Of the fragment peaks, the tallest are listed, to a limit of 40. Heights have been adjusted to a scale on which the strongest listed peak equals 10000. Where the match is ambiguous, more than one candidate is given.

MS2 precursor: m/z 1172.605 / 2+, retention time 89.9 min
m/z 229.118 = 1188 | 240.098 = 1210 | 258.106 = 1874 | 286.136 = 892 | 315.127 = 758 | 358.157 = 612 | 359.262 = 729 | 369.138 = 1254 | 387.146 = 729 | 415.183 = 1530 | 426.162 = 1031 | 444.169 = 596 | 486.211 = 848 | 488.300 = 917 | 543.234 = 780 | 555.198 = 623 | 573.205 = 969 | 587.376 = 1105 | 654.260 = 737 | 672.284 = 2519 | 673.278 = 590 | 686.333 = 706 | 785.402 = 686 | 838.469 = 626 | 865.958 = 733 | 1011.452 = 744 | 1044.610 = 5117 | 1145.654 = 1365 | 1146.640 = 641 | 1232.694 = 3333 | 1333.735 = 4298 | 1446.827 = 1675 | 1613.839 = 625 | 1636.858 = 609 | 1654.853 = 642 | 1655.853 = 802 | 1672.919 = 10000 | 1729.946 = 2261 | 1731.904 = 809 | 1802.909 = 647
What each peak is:
| m/z | ion |
|---|---|
| 359.262 | y3 +VIK |
| 488.300 | y4 +E |
| 587.376 | y5 +V |
| 1044.610 | y9 |
| 1145.654 | y10 +T |
| 1232.694 | y11 +S |
| 1333.735 | y12 +T |
| 1446.827 | y13 +L |
| 1672.919 | y15 +PE |
| 286.136 | b2 +[+57.0215]-VE |
| 415.183 | b3 +E |
| 543.234 | b4 +Q |
| 672.284 | b5 +E |
| 1011.452 | b8 +PEL |
| 229.118 | int. VE |
| 240.098 | int. EQ-H2O |
| 258.106 | int. EQ |
Proposed sequence: [+57.0215]-VEEQEPELTSTPNFVVEVIK, doubtful, 35% / VEE[+57.0215]QEPELTSTPNFVVEVIK, doubtful, 25% / VE[+57.0215]EQEPELTSTPNFVVEVIK, doubtful, 10%
These differ only in where the modification sits.

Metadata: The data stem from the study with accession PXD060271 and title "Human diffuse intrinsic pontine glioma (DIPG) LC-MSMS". Sample species: Homo sapiens. Proteolysis: trypsin. Spectra were acquired by HCD fragmentation; the instrument was Q Exactive HF.